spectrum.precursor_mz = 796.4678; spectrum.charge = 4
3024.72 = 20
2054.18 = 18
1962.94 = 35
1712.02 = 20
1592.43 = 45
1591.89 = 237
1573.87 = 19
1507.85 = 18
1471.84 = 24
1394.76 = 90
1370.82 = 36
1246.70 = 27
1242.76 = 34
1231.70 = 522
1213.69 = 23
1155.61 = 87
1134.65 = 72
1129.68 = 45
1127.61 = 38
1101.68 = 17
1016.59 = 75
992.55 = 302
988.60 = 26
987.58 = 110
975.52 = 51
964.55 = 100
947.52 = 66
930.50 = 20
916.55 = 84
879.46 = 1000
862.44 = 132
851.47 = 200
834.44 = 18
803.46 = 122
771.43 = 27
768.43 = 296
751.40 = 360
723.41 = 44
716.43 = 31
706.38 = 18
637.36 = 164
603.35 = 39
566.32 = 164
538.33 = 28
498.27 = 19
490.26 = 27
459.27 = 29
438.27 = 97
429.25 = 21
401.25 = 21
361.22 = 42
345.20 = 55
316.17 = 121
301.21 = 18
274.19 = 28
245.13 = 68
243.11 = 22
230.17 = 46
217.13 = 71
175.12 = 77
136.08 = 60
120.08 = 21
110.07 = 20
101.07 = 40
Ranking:
1) (tmt)-K(tmt)YEHLLQLLDLAQEK(tmt)VDVANR (90%)
Elemental formula: C135[13C]12H243N34[15N]3O40; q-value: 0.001; Order taken from the database: K1-H4, L8-D10, L11-D17, V18-N20
Ions assigned:
175.12 y(1)
1016.59 b(4)
136.08 imm Y
230.17 tag ion
1129.68 b(5)
101.07 imm Q
1370.82 b(7)
1242.76 b(6)
459.27 y(4)
988.60 a(4)
1471.84 y(11)
1712.02 b(10)
110.07 imm H
2054.18 y(16)
1101.68 a(5)

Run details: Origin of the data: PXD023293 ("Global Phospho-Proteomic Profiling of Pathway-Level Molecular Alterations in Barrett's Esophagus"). Species sampled: Homo sapiens. Digestion protease: trypsin. Which instrument? Q Exactive HF-X. The software merged each recognised isotope cluster into one peak at charge 1.